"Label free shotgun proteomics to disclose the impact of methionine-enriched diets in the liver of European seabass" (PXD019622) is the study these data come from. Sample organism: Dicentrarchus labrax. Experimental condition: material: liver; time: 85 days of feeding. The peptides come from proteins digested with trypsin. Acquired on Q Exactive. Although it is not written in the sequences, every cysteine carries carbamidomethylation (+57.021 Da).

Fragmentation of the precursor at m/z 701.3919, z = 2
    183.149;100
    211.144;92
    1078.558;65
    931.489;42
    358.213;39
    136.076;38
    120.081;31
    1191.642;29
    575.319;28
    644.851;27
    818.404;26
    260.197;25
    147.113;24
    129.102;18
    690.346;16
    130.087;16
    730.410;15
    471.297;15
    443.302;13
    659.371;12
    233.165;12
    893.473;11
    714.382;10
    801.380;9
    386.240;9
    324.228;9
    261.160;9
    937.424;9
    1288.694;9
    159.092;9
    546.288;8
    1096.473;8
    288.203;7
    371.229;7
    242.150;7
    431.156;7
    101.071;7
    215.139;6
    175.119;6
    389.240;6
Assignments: 147.113 = y1+ +K, 260.197 = y2+ +L, 389.240 = y3+ +E, 575.319 = y4+ +W, 690.346 = y5+ +D, 818.404 = y6+ +Q, 931.489 = y7+ +L, 1078.558 = y8+ +F, 1191.642 = y9+ +L, 1288.694 = y10+ +P, 644.851 = y10++, 211.144 = b2+ +IP, 324.228 = b3+ +L, 471.297 = b4+ +F, 129.102 = y1-H2O+, 130.087 = y1-NH3+, 371.229 = y3-H2O+, 801.380 = y6-NH3+, 183.149 = a2+, 443.302 = a4+, 233.165 = internal LF-CO, 242.150 = internal LQ, 261.160 = internal LF, 358.213 = internal PLF, 431.156 = internal DWE, 714.382 = internal PLFLQD, 101.071 = Q immonium, 120.081 = F immonium, 159.092 = W immonium
Peptide: IPLFLQDWELK
Probability: 0.99
Modified residues: none | Elemental formula: C69H104N14O17 | Calculated mass: 1400.7704 Da | Precursor error: -0.8 ppm | Share of listed intensity explained: 84% | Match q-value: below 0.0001 | Protein match: Lectin, mannose-binding 2-like b (LOC127375564, A0A8P4KPY5) | Species: Dicentrarchus labrax | Precursor neutral mass: 1400.769 Da